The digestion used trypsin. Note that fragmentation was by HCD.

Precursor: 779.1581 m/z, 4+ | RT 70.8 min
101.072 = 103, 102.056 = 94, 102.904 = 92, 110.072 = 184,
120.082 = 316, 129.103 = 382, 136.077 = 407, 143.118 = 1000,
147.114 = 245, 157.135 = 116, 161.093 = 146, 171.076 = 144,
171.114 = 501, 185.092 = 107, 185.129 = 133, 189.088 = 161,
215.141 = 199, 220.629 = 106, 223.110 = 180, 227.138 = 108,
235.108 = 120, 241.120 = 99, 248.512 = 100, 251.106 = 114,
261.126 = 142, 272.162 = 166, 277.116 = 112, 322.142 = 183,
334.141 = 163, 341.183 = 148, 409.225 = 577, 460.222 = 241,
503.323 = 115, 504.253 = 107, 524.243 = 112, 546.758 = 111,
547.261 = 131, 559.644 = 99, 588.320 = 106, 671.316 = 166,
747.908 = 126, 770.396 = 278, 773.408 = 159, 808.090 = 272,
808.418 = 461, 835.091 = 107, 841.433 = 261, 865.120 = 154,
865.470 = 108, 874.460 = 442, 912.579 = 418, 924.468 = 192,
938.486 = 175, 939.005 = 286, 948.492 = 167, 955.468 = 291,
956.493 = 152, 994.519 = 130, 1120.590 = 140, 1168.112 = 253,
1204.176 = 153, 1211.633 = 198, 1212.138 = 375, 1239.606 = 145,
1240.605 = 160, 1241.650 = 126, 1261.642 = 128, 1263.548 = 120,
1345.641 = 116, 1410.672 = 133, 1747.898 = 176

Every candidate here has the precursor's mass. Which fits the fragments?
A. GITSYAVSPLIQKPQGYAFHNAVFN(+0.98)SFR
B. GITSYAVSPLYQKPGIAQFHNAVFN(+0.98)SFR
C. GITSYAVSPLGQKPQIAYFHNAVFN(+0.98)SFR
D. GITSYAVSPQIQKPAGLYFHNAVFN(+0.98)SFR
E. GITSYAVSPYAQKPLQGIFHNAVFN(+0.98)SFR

E fits best. The b and y ion matches total 13 for A, 13 for B, 13 for C, 13 for D and 16 for E.

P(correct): 0.99
Identified fragments: immonium Q at 101.072; immonium H at 110.072; immonium F at 120.082; immonium Y at 136.077; a2 at 143.118; internal TS-CO at 161.093; b2 at 171.114; internal SP at 185.092; internal TS at 189.088; internal IT at 215.141; internal SY-CO at 223.110; internal YA at 235.108; internal SY at 251.106; internal PY at 261.126; b3 at 272.162; internal SYA at 322.142; b4-H2O at 341.183; y3 at 409.225; internal PYAQ at 460.222; b5-H2O at 504.253; y4 at 524.243; y9++ at 546.758; y9++ isotope at 547.261; internal PYAQK at 588.320; y5 at 671.316; y6 at 770.396; y21+++ at 808.090; y21+++ isotope at 808.418; y7 at 841.433; y15++ at 874.460; y16++ at 938.486; y8 at 955.468; y20++ at 1168.112; y21++ at 1211.633; y21++ isotope at 1212.138; y10 at 1239.606; y10 isotope at 1240.605; y15 at 1747.898